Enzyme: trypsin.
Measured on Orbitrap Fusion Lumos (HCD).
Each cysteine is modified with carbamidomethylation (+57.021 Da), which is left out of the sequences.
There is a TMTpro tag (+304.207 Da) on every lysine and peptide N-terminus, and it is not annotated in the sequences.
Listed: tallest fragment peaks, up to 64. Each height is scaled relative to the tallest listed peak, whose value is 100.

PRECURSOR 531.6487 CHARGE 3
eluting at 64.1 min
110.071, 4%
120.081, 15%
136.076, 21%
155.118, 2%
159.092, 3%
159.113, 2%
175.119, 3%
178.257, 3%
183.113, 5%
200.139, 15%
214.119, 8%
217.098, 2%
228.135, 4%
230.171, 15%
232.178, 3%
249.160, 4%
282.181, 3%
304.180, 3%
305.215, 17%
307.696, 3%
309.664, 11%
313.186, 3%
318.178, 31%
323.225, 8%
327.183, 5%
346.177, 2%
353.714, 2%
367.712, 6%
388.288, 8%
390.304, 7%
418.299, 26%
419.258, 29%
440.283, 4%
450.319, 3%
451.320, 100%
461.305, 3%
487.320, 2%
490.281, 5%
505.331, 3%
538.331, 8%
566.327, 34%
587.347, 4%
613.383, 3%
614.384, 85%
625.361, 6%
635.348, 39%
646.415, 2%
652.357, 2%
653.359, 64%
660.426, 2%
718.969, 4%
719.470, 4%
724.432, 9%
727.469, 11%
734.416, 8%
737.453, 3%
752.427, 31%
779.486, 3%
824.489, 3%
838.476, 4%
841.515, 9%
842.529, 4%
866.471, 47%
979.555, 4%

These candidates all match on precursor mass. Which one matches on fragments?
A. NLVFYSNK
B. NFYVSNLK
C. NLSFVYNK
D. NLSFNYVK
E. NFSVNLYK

E; NFSVNLYK.

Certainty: 99%
Assignments: 451.320 [y1]; 614.384 [y2]; 307.696 [y2^2+]; 727.469 [y3]; 841.515 [y4]; 419.258 [b1]; 566.327 [b2]; 653.359 [b3]; 752.427 [b4]; 866.471 [b5]; 979.555 [b6]; 824.489 [y4-17]; 635.348 [b3-18]; 734.416 [b4-18]; 538.331 [a2]; 625.361 [a3]; 724.432 [a4]; 838.476 [a5]; 200.139 [internal-NL-28]; 214.119 [internal-VN]; 228.135 [internal-NL]; 120.081 [imm(F)]; 136.076 [imm(Y)]; 305.215 [intact tag]